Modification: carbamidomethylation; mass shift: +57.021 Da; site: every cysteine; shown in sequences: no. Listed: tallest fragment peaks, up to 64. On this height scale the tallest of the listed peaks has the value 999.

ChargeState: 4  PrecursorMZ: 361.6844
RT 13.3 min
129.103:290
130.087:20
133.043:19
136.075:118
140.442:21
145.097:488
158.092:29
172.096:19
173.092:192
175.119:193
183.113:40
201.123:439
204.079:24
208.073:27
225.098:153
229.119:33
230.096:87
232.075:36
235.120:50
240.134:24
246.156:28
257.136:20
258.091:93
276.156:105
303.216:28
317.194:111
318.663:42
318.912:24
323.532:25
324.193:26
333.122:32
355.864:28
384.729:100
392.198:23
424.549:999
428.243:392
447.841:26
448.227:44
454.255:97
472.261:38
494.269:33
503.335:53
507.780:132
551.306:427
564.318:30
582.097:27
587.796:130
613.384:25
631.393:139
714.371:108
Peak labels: y1 +R at 175.119, y2 +A at 246.156, y3 +A at 317.194, y4 +H at 454.255, y5 +P at 551.306, y5(2+) at 276.156, y6 +Y at 714.371, y8(2+) +TK at 472.261, y9(2+) +A at 507.780, y10(2+) +C at 587.796, y10(3+) at 392.198, y11(3+) +P at 424.549, y11(4+) at 318.663, y12(3+) +A at 448.227, b2 +TA at 173.092, y1-NH3 at 158.092, a2 at 145.097, int CA-CO at 204.079, int PC-CO at 230.096, int CA at 232.075, int PH at 235.120, int PC at 258.091, int CAT at 333.122, immonium C(cam) at 133.043, immonium Y at 136.075, y11(4+) M+1 at 318.912
Candidate: TAPCATKYPHAAR
Assignment confidence: 0.99
Mods: only the fixed ones
Molecular formula: C62H98N20O18S
Calculated mass: 1442.7089 Da
Precursor error: -0.3 ppm
Backbone bonds with an ion: 11 of 12
Species: Dictyostelium discoideum

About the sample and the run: Biological source: Dictyostelium discoideum. Anti-FOS antibody bead immunoprecipitation from CHAPS lysate, elution with methylfucoside in urea, reduction, alkylation, LysC/trypsin digestion, C18 cleanup; nanoLC 75 min gradient, Q Exactive Plus, stepped HCD, top 20. The sample: strain: AX3; genotype: wild type; treatment: immunoprecipitation with anti-O-Ser-fucose antibody; extract: anti-FOS immunoprecipitate. Proteolysis was carried out with trypsin. Instrument: Q Exactive Plus (fragmentation by HCD).